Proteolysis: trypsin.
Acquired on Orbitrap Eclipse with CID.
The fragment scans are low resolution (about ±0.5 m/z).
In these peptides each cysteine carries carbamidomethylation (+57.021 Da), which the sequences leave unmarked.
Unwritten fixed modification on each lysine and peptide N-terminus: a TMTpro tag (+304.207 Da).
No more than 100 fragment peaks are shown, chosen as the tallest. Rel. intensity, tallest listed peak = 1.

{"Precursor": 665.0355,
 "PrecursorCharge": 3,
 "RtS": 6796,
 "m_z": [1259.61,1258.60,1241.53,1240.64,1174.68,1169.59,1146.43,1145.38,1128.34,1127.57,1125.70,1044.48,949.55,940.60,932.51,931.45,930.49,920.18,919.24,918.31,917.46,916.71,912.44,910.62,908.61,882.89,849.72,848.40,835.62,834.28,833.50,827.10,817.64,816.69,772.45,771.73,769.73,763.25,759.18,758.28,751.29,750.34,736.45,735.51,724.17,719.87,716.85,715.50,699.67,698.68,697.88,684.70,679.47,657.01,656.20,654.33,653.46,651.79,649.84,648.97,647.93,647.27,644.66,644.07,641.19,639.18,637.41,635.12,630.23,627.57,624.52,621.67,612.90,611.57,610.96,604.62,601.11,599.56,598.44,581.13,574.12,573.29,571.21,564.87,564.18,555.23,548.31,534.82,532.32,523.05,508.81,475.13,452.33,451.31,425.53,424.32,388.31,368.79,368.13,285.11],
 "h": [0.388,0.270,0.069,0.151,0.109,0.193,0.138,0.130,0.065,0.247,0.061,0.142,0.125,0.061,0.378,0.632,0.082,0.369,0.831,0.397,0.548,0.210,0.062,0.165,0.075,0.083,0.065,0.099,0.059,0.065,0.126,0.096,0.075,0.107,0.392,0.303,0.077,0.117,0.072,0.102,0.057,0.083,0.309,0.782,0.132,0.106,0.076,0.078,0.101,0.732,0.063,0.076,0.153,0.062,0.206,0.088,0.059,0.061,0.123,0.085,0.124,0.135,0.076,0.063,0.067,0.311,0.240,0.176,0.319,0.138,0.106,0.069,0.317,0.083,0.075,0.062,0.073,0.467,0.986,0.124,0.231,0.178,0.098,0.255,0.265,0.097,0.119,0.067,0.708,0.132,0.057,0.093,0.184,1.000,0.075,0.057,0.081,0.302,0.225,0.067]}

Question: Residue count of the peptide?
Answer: Residues: 11.

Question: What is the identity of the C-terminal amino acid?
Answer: Lysine, written K.

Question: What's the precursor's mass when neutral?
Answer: 1992.085 Da = 3 × (m/z − 1.00728).

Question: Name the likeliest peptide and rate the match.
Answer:
* FCFGDITIHFK (prob. 98%)

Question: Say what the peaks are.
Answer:
424.32 → a1
451.31 → y1
523.05 → b6^2+ or y6-18^2+
532.32 → y6^2+
573.29 → b7^2+
598.44 → y2
599.56 → y2 isotope
630.23 → b8^2+
698.68 → b9^2+
735.51 → y3
736.45 → y3 isotope
771.73 → y10^2+ or b10^2+
848.40 → y4
931.45 → b5
932.51 → b5 isotope
949.55 → y5
1044.48 → b6
1127.57 → b7-18
1240.64 → b8-18
1241.53 → b8-18 isotope
1258.60 → b8

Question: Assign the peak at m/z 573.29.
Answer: At m/z 573.29: b7^2+, corresponding to the first 7 residues (FCFGDIT), charge 2+.

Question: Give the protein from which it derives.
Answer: PDZ domain-containing protein 8 (Pdzd8, B9EJ80), residues 777 to 787.